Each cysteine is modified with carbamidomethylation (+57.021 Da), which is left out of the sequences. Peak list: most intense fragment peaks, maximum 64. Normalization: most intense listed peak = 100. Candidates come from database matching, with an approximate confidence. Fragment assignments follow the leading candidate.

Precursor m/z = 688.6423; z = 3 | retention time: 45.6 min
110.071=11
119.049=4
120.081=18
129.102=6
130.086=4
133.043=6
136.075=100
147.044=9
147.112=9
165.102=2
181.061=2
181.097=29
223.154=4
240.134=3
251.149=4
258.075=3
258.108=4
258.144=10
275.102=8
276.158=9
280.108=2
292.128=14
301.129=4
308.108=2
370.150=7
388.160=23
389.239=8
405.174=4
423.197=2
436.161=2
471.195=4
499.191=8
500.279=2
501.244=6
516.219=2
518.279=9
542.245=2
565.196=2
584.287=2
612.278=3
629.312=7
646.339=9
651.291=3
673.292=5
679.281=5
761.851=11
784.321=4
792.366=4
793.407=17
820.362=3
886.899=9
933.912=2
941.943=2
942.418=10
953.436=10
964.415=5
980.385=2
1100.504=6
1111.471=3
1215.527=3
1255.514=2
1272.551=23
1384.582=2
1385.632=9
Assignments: y1 at 147.112, y2 at 276.158, y3 at 389.239, y4 at 518.279, y5 at 646.339, y6 at 793.407, y7 at 953.436, y8 at 1100.504, y9 at 1215.527, y10 at 1272.551, y11 at 1385.632, y12^2 at 761.851, y14^2 at 886.899, b2 at 292.128, b5 at 679.281, b6 at 792.366, b8 at 964.415, b9 at 1111.471, y1-18 at 129.102, y1-17 at 130.086, y2-18 at 258.144, y5-17 at 629.312, y8-17^2 at 542.245, y15-17^2 at 942.418, b2-17 at 275.102, a5 at 651.291, int. HI-28 at 223.154, int. HI at 251.149, int. QE at 258.108, int. FC-28 at 280.108, int. YH at 301.129, int. FC at 308.108, int. SYH-18 at 370.150, int. SYH at 388.160, int. FQE at 405.174, int. HIGD at 423.197, int. CFQ at 436.161, int. SYHI at 501.244, int. QSYH at 516.219, immonium H at 110.071, immonium F at 120.081, immonium C(cam) at 133.043, immonium Y at 136.075
Proposed sequence: YQSYHIGDFCFQEIEK
Confidence: 0.99
Other contenders: none
PTMs: only the fixed ones; Mass error: -2.1 ppm; Intensity explained: 81%; Cleavages seen: 13 of 15; Order not shown by the fragments: Y1-Q2, S3-Y4

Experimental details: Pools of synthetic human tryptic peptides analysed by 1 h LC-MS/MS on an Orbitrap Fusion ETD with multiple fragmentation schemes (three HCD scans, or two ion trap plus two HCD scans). Acquired with HCD fragmentation. The peptides are synthetic standards.